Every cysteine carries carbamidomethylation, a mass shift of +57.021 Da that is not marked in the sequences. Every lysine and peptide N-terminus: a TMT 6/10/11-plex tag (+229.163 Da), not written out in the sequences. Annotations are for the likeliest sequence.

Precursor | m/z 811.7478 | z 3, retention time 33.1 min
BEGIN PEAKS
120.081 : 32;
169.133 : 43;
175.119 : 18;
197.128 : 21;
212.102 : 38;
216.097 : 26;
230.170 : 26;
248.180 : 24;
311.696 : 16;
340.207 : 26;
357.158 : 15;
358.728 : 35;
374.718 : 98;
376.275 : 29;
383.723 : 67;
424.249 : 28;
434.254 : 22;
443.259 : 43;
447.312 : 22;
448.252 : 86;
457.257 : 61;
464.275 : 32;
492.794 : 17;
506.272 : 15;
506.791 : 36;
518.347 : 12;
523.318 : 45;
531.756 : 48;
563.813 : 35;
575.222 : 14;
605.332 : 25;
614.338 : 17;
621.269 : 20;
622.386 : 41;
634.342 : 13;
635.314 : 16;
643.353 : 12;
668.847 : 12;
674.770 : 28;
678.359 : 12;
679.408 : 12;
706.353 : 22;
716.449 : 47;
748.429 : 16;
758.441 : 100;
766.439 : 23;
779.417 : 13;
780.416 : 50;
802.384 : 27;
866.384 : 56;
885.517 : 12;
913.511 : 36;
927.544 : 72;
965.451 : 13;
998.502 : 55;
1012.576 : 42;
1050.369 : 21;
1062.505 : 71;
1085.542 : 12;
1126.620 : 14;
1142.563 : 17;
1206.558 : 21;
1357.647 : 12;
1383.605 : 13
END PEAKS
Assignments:
175.119	y1
506.272	y4
635.314	y5
706.353	y6
866.384	y7
965.451	y8
1062.505	y9
531.756	y9^2+
1206.558	y11
424.249	b2
523.318	b3
622.386	b4
311.696	b4^2+
679.408	b5
340.207	b5^2+
766.439	b6
383.723	b6^2+
913.511	b7
457.257	b7^2+
1012.576	b8
506.791	b8^2+
1126.620	b9
563.813	b9^2+
614.338	b10^2+
802.384	y7-64
998.502	y9-64
1142.563	y11-64
1357.647	y13-64
748.429	b6-18
374.718	b6-18^2+
448.252	b7-18^2+
605.332	b10-18^2+
1085.542	b19-18^2+
885.517	a7
169.133	int(PV-28)
197.128	int(PV)
216.097	int(NT)
357.158	int(PVC)
120.081	imm F
230.170	cleaved tag
Putative IDs:
  GHVVGSFVNTGSPVCAEIM[Oxidation]AR | 99%
Modifications: oxidation on M19
Molecular formula: C101[13C]4H170N29[15N]O32S2
Matched intensity: 65%
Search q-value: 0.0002
Protein: 2,4-dihydroxyhept-2-ene-1,7-dioic acid aldolase (E8L03_09000, A0ABX6NEP1)
Location: 96-116
Precursor neutral mass: 2432.222 Da
Residues whose order the peaks leave open: G1-H2, G11-S12, I18-A20

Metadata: This sample is of Oceanidesulfovibrio marinus origin. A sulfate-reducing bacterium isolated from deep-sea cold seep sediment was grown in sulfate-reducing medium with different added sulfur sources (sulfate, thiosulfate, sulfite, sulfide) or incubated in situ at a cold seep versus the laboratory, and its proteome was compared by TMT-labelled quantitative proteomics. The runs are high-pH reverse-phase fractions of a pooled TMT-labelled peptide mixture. Sample conditions: run type: fraction series; strain: CS1; material: cells. The proteins were cleaved with trypsin. The spectra come from Q Exactive Plus, and fragmentation was by HCD.